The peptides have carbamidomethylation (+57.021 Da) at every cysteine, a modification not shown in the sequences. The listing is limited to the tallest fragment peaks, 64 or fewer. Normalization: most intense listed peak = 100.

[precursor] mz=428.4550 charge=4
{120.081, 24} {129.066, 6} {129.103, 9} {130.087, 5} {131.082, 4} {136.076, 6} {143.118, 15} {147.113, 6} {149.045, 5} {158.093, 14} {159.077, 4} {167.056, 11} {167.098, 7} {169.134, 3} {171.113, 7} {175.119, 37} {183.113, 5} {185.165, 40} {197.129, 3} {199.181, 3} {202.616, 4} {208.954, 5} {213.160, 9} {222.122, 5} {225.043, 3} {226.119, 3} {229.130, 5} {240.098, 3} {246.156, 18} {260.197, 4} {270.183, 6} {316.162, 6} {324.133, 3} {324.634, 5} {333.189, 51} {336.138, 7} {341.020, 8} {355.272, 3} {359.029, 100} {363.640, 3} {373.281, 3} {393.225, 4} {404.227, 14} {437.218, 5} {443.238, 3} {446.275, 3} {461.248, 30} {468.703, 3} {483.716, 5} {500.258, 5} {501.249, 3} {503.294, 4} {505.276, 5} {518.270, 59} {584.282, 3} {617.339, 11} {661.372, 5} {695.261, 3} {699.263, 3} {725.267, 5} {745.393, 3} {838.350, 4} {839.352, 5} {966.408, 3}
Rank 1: VIGLSSDLQQVGGASAR + an iron(III) ion in place of three protons (+52.911 Da) (site open) (strong, 90%)
Source protein: Eukaryotic translation initiation factor 3 subunit F (EIF3F, O00303)
Residues: 262-278
Observed mass: 1709.791 Da
Interpreted peaks: [(518.270, "y6"), (333.189, "y3"), (185.165, "a2"), (175.119, "y1"), (461.248, "y5"), (246.156, "y2"), (143.118, "int. IG-CO"), (404.227, "y4"), (158.093, "y1-NH3"), (617.339, "y7"), (213.160, "b2"), (167.098, "y3^2+"), (171.113, "int. IG"), (270.183, "b3"), (129.066, "int. GA"), (316.162, "y3-NH3"), (500.258, "y6-H2O"), (725.267, "b7"), (229.130, "y2-NH3"), (222.122, "y5-H2O^2+"), (839.352, "b8 M+1"), (838.350, "b8"), (159.077, "int. AS"), (202.616, "y4^2+"), (131.082, "int. AS-CO"), (966.408, "b9"), (745.393, "y8"), (443.238, "y5-H2O")]

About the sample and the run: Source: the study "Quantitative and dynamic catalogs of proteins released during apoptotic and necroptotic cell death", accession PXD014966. Origin (species): Homo sapiens. Conditions of this sample: time: 7 h; method: label-free. Digestion was done with trypsin. Fragmentation by HCD.